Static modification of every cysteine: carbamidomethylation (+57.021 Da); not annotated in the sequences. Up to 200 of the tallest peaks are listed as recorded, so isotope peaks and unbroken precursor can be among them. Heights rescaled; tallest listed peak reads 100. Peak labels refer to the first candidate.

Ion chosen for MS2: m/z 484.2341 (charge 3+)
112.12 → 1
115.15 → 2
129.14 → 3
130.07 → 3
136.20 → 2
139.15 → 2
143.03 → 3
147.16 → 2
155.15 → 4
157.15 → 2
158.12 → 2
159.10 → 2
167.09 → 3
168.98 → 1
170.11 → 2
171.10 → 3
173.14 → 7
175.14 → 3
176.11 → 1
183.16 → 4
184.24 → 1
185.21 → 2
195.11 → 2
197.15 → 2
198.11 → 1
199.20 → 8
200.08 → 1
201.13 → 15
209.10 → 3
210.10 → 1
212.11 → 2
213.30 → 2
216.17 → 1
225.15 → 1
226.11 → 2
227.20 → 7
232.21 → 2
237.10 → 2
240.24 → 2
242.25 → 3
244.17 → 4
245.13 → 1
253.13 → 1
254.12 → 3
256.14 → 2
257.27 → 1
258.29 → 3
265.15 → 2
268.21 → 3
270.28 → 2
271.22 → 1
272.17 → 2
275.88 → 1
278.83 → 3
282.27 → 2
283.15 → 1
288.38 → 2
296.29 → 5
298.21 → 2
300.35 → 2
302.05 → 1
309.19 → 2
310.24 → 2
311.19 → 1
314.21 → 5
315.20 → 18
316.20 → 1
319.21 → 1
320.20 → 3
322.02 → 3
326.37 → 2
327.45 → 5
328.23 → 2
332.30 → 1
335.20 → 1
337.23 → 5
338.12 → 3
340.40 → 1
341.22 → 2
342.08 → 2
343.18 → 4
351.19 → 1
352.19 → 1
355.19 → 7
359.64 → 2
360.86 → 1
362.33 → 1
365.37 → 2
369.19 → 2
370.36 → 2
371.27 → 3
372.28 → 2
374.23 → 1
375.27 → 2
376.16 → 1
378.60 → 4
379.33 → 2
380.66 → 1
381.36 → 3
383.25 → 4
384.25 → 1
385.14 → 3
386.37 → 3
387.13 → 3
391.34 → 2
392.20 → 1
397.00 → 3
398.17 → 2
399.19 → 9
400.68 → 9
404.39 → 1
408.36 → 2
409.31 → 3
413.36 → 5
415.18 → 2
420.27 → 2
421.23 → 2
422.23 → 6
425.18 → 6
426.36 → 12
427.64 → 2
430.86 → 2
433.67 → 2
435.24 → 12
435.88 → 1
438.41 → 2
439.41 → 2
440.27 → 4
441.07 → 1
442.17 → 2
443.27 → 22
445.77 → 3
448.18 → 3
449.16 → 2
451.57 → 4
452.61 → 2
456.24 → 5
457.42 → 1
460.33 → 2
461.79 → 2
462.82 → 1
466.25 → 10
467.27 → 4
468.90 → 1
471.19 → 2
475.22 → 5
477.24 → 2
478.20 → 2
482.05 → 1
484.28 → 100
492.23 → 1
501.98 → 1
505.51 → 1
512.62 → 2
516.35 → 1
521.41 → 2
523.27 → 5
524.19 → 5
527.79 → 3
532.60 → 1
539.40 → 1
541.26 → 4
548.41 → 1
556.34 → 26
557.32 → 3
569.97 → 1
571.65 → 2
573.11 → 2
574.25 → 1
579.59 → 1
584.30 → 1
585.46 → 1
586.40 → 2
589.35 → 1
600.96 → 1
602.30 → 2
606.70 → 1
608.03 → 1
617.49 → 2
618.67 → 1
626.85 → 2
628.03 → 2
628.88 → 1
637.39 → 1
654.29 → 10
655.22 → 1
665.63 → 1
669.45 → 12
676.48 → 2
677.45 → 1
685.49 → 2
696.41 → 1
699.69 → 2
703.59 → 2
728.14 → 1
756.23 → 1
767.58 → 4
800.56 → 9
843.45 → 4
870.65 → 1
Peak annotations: y(1) 147.16; b(5)-H3PO4^2 278.83; b(3)-H3PO4 315.20; b(6)-H3PO4^2 343.18; a(3) 385.14; y(6)^2 399.19; b(7)-H3PO4^2 400.68; b(4)-H3PO4 443.27; b(8)^2 527.79; b(4) 541.26; b(5)-H3PO4 556.34; b(5)-H3PO4 iso1 557.32; b(5) 654.29; b(5) iso1 655.22
Ranked matches:
#1 MNS[Phospho]KIEDRLHK (40%)
#2 T[Phospho]RSLVGSDAGPGPR picked at isotope +1 (15%)
#3 another sequence or form (45%)
Precursor neutral mass: 1449.680 Da

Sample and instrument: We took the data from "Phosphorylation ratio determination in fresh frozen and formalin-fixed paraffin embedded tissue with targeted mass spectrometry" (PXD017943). The specimen is from Homo sapiens. The mass spectrometer used for acquisition was Orbitrap Fusion Lumos. Fragments were measured at unit resolution, so match them within 0.5 m/z.